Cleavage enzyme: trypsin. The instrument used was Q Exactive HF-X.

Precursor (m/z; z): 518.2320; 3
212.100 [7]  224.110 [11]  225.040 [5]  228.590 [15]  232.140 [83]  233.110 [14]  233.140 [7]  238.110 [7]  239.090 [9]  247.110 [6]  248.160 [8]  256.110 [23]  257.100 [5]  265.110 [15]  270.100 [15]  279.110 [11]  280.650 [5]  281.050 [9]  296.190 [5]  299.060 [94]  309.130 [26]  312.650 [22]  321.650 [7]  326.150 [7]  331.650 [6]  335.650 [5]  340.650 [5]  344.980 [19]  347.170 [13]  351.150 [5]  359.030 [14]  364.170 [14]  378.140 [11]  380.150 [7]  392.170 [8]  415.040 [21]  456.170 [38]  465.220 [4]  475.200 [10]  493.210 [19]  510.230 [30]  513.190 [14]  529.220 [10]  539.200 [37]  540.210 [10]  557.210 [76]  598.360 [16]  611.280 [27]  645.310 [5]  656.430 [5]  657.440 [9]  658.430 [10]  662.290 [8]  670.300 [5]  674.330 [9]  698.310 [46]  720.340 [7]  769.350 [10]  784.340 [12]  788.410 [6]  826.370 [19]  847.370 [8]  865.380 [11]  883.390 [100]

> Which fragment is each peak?
232.140: y2 +GR; 347.170: y3 +D; 510.230: y4 +Y; 611.280: y5 +T; 698.310: y6 +S; 769.350: y7 +A; 826.370: y8 +G; 883.390: y9 +G; 309.130: b4; 456.170: b5 +M(+15.99); 228.590: b5²⁺; 557.210: b6 +T; 279.110: b6²⁺; 670.300: b7 +L; 335.650: b7²⁺; 364.170: b8²⁺ +G; 784.340: b9 +G; 493.210: y4-NH3; 247.110: y4-NH3²⁺; 340.650: y6-H2O²⁺; 865.380: y9-H2O; 392.170: b5-CH4SO; 539.200: b6-H2O; 270.100: b6-H2O²⁺; 720.340: b9-CH4SO; 224.110: a3; 529.220: a6

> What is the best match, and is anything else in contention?
1. HGGGM(+15.99)TLGGASTYDGR	0.99

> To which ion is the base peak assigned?
mz=883.390; ion=y9; description=the last 9 residues (GGASTYDGR), charge 1+